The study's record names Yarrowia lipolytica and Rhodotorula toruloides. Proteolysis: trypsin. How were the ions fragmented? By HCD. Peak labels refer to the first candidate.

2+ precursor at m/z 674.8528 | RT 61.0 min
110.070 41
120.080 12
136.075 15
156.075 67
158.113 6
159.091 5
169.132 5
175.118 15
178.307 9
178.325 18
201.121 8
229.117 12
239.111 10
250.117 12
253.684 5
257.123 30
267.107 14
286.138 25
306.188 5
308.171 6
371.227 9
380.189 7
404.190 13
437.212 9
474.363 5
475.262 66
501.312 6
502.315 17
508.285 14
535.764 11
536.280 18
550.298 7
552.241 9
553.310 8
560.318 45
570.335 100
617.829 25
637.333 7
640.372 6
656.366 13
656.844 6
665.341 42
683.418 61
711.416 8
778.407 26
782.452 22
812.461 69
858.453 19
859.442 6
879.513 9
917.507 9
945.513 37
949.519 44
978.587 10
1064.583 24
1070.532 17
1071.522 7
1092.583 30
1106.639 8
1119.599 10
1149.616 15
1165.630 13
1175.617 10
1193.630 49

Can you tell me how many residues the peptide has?
Length: 11 residues.

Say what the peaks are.
110.070: H immonium
120.080: F immonium
136.075: Y immonium
156.075: y1
239.111: y2-H2O
257.123: y2
404.190: y3
640.372: b5
683.418: a6
711.416: b6
782.452: b7
945.513: b8
1064.583: a9
1092.583: b9
1165.630: a10
1175.617: b10-H2O
1193.630: b10

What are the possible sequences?
1) RQLELAAYFTH, very high

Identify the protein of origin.
Coatomer subunit alpha (RHTO0S_13e04566g, A0A061BGH0, Rhodotorula toruloides), residues 1104 to 1114 (other genes whose proteins hold it: 2).